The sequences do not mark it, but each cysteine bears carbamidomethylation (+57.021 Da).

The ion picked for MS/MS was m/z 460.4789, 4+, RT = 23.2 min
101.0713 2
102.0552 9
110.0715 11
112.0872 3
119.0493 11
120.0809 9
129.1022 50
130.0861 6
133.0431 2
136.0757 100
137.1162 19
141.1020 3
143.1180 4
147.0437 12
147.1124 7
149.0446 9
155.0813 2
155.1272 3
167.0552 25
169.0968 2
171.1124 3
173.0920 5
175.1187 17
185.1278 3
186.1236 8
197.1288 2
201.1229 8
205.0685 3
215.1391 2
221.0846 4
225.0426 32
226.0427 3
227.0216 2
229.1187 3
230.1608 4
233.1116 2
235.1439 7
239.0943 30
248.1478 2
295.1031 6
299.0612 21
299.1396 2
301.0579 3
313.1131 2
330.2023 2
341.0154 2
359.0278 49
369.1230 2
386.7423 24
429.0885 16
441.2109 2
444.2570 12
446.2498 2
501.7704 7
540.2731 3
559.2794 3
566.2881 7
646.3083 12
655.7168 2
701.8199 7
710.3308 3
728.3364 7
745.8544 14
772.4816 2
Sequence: YGKAQCEDDLAEKRR (confident, 99%)
Mods: only the fixed ones
Molecular formula: C75H123N25O27S
Monoisotopic mass: 1837.8741 Da
Precursor mass error: +6.7 ppm
Share of listed intensity explained: 36%
Protein: Aspartyl/asparaginyl beta-hydroxylase (ASPH, Q12797)
Position in protein: 379-393
Species: Homo sapiens
Assigned peaks:
y1: 175.1187
y3^2: 230.1608
y5^2: 330.2023
y6: 772.4816
y6^2: 386.7423
y7^2: 444.2570
y8^2: 501.7704
y9^2: 566.2881
y10^2: 646.3083
y11^2: 710.3308
y12^2: 745.8544
y13^3: 540.2731
y14^3: 559.2794
y11-NH3^2: 701.8199
imm(Q): 101.0713
imm(E): 102.0552
imm(R-NH3): 112.0872
imm(C(cam)): 133.0431
imm(Y): 136.0757

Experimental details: Source organism: Homo sapiens. Sample conditions: material: breast tumour tissue (FFPE) spiked with super-SILAC mix. Proteins were proteolysed with trypsin. The fragments were produced by HCD.